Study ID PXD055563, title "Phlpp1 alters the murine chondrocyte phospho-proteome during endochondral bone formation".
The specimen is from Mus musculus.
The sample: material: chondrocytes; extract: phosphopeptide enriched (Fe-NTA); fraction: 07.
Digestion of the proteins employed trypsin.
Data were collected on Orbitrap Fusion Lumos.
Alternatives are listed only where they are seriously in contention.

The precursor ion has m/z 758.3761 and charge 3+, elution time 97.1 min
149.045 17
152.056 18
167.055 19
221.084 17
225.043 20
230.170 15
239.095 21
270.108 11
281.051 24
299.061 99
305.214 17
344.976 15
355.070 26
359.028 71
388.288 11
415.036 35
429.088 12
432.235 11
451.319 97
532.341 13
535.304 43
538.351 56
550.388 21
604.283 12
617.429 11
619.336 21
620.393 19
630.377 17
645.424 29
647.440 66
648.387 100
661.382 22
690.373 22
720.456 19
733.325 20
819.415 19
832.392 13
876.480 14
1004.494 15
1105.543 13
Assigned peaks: 451.319 [y(1)]; 538.351 [y(2)]; 535.304 [b(2)]; 648.387 [b(3)]; 876.480 [b(5)]; 720.456 [y(4)-H3PO4]; 630.377 [b(3)-H2O]; 620.393 [a(3)]; 305.214 [cleaved tag]
Rank 1: [TMTpro]-ETIPMNAS[Phospho]NLS[Phospho]LSK[TMTpro], strong, 90%
Modified residues: a TMTpro tag on the N-terminus, phosphorylation on S8, phosphorylation on S11 and a TMTpro tag on K14
Formula: C79[13C]14H161N19[15N]4O35P2S
Theoretical neutral mass: 2272.1072 Da
Explained intensity: 34%
Bond coverage: 5 of 13
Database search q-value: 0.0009